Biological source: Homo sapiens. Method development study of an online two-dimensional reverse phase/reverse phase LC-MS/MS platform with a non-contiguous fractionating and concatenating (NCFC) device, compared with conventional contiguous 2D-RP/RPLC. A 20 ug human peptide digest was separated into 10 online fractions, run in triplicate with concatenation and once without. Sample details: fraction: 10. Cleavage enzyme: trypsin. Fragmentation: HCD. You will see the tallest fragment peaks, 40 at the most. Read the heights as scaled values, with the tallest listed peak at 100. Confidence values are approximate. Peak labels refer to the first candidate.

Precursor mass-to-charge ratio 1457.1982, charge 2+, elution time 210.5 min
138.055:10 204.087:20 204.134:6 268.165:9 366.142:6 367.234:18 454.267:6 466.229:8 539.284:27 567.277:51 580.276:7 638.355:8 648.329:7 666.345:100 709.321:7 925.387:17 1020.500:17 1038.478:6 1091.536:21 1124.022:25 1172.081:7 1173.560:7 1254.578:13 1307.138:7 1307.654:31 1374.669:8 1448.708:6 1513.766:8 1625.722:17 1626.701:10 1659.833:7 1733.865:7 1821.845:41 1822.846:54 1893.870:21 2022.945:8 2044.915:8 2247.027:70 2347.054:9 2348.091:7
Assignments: 204.134: y2 +GK, 466.229: y4 +FD, 580.276: y5 +N, 709.321: y6 +E, 925.387: y8 +SE, 1038.478: y9 +L, 1625.722: y15, 1821.845: y17 +PV, 2247.027: y21, 1124.022: y21 2+, 1173.560: y22 2+ +V, 1307.138: y25 2+ +PGI, 567.277: b6, 666.345: b7 +V, 1020.500: b10 +PQE, 1091.536: b11 +A, 648.329: b7-H2O, 539.284: a6, 638.355: a7, 268.165: internal-PGI, 367.234: internal-PGIV, 1822.846: y17 M+1
Candidate peptides:
- SPDPGIVPQEAPVGNSLSELSEENFDGK with an M+1 precursor: strong
Formula: C125H194N32O48; Matched intensity: 73%; Species: Homo sapiens; Measured neutral mass: 2912.382 Da (M+1 peak); Residues the ladder does not order: S1-D3, P4-I6, P8-E10, P12-V13, G14-E19, S21-E22, F25-D26, G27-K28